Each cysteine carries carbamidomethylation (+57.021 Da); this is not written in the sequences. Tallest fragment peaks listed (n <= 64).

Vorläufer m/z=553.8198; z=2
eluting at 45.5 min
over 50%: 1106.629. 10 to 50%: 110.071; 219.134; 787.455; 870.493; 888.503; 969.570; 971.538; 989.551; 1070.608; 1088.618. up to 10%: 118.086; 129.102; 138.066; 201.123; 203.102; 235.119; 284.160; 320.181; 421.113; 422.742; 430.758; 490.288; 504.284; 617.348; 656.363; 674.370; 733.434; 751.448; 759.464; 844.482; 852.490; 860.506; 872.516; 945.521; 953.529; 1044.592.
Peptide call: HPRVPSLTTV [99%]
Modified residues: none; Chemical formula: C49H83N15O14; Calculated monoisotopic mass: 1105.6244 Da; Precursor mass error: +0.6 ppm; Intensity explained: 81%; Backbone bonds with an ion: 7 of 9; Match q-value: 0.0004; From protein: Kinesin-like protein KIFC1 (KIFC1, Q9BW19); Position in protein: 66-75
What each peak is: H immonium 110.07 | y1 118.09 | y2-H2O 201.12 | internal TT 203.10 | y2 219.13 | b2 235.12 | internal VPS 284.16 | y3 320.18 | b4 490.29 | y6 617.35 | b6-H2O 656.36 | b6 674.37 | a7 759.46 | b7 787.46 | a8 860.51 | b8-H2O 870.49 | y8 872.52 | b8 888.50 | y9 969.57 | b9-H2O 971.54 | b9 989.55 | precursor 1106.63

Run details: Sample origin: Homo sapiens. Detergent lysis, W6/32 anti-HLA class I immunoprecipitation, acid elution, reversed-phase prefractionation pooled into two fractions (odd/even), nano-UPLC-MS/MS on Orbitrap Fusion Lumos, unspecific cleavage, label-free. The samples were not digested with a protease. Instrument = Orbitrap Fusion Lumos.